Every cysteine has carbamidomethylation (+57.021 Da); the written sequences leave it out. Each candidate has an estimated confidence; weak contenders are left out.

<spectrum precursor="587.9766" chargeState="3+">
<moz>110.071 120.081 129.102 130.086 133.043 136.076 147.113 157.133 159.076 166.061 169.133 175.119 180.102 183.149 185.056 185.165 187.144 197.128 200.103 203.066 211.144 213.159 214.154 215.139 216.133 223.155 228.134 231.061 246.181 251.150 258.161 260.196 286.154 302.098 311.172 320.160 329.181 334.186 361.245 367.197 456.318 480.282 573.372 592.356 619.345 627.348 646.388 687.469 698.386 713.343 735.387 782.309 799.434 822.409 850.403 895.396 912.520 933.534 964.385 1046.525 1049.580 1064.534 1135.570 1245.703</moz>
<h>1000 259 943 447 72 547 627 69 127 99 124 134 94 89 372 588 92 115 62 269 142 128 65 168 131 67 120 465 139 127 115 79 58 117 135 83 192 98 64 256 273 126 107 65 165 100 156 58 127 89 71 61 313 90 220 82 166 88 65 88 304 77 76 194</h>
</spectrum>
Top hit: DDASKPVHLTAFIGYK (almost certain, 99%)
Calculated monoisotopic mass: 1760.9097 Da | Intensity explained: 67% | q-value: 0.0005 | From protein: Ribosomal protein L3 (LOC118273128, Q8WQI9) | Residues: 35-50
Fragment matches:
mz,ion
147.113,y1
367.197,y3
480.282,y4
627.348,y5
698.386,y6
799.434,y7
912.520,y8
1049.580,y9
1245.703,y11
231.061,b2
302.098,b3
713.343,b7
850.403,b8
1064.534,b10
1135.570,b11
129.102,y1-18
130.086,y1-17
1046.525,b10-18
203.066,a2
822.409,a8
159.076,int(AS)
169.133,int(PV-28)
187.144,int(LT-28)
197.128,int(PV)
215.139,int(LT)
216.133,int(SK)
223.155,int(HL-28)
251.150,int(HL)
320.160,int(TAF)
334.186,int(PVH)
110.071,imm. H
120.081,imm. F
136.076,imm. Y

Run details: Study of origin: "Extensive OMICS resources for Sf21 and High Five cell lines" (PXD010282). Organisms in this study: Spodoptera frugiperda and Trichoplusia ni. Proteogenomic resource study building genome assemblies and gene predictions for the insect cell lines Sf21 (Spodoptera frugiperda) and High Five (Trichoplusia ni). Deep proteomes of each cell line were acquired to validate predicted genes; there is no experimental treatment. Recorded for this sample: strain: Sf21; material: cells; extract: tryptic peptides, high pH reversed-phase prefractionated; method: MaxQuant Andromeda peak list, HCD FTMS. Digested with trypsin. Fragments with a clear isotope pattern were recalculated as singly charged ions.